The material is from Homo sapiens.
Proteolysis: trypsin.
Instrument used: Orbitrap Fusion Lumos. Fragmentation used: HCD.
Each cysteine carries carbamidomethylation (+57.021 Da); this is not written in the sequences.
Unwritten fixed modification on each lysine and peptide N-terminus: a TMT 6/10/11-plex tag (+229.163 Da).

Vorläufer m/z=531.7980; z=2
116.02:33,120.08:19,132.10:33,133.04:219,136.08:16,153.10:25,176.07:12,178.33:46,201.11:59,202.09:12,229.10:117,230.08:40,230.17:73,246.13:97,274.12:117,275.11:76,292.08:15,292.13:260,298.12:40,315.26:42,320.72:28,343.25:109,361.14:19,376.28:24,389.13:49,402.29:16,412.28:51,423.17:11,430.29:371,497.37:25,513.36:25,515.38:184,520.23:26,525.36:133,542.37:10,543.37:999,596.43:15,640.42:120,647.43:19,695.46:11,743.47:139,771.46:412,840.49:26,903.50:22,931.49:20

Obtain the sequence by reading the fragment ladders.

The uncharged mass of the precursor at m/z 531.7980 (2+) is 1061.581 Da.

Take water plus a proton (19.018) as the start and read the y series from the C-terminus:
y1 132.10: +113.08 = L/I
y2 292.13: +160.03 = C(+57.02)
y3 423.17: +131.04 = M
y4 520.23: +97.06 = P
Last y -> MH+ (whole peptide): 542.36 = a stretch of undetermined residues

b series, read from the N-terminus, starting from a proton (1.007):
b1 343.25: +342.24 = L/I with the terminal +229.16
b2 430.29: +87.04 = S
b3 543.37: +113.08 = L/I
b4 640.42: +97.05 = P
b5 771.46: +131.04 = M
b6 931.49: +160.03 = C(+57.02)
Remainder from the last b ion to MH+ minus water: 113.09 = L/I

Record: peptide ISIPMCL, matched; mass 1061.582 Da, calculated. Telling L from I takes more than these masses.

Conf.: 99%
Labelled peaks:
132.10  y1
292.13  y2
423.17  y3
520.23  y4
343.25  b1
430.29  b2
543.37  b3
640.42  b4
771.46  b5
931.49  b6
274.12  y2-H2O
412.28  b2-H2O
525.36  b3-H2O
315.26  a1
402.29  a2
515.38  a3
743.47  a5
903.50  a6
201.11  internal-PM-CO
229.10  internal-PM
292.08  internal-MC
389.13  internal-PMC
133.04  immonium C(cam)
230.17  tag ion